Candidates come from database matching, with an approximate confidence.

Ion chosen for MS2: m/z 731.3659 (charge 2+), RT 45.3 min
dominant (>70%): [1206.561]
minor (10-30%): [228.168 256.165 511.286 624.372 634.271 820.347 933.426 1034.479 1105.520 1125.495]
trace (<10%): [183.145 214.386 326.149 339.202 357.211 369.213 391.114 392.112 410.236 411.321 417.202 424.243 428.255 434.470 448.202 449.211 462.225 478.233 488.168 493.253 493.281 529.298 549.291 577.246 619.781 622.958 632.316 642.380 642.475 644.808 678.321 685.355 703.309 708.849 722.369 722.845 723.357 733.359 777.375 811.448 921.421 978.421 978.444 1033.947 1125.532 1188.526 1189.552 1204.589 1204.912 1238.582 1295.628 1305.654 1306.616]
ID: (cam)-VVTATLWGEDADK (80%); alternatively something unlisted (20%)
Interpreted peaks: 228.17 is a2, 256.17 is b2, 339.20 is b3-H2O, 357.21 is b3, 410.24 is b4-H2O, 428.26 is b4, 448.20 is y4, 511.29 is b5-H2O, 529.30 is b5, 577.25 is y5, 624.37 is b6-H2O, 634.27 is y6, 642.38 is b6, 644.81 is y12-NH3^2, 722.37 is p-H2O^2, 722.85 is p-NH3^2, 820.35 is y7, 933.43 is y8, 1034.48 is y9, 1105.52 is y10, 1189.55 is y11-NH3, 1206.56 is y11, 1305.65 is y12

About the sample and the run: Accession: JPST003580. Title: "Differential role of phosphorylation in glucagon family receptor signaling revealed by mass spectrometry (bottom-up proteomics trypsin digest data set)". The sample derives from Homo sapiens. Conditions of this sample: strain: FreeStyle 293-F; material: cells; treatment: GIP (1-42); dose: 1 µM; time: 10 min. Protease used: trypsin.